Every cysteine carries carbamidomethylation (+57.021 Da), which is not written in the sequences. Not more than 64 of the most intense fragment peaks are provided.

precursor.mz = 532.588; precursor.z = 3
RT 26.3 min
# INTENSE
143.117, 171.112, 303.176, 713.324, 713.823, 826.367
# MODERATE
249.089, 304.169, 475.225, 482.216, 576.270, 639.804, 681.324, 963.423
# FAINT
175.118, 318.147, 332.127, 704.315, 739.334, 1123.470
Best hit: GIM[+15.9949]TTIHSYTGDQR
Conf.: 99%
Mods: oxidation on M3; Explained intensity: 94%; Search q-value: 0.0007; Precursor neutral mass: 1594.742 Da; Order not shown by the fragments: G1-I2, T4-I6, G11-D12
Annotated peaks:
mz,ion
303.176,y2
143.117,a2
826.367,y7
171.112,b2
713.823,y12^2 iso1
713.324,y12^2
963.423,y8
482.216,y8^2
576.270,y5
681.324,y12-64^2
639.804,y11^2
475.225,y4
249.089,internal M[+15.9949]T
739.334,y6
704.315,y12-18^2
175.118,y1
318.147,b3

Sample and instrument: Recorded for this sample: organism: Homo sapiens; material: dental calculus (ancient). The peptides come from proteins digested with trypsin. The measurements were made on Q Exactive HF.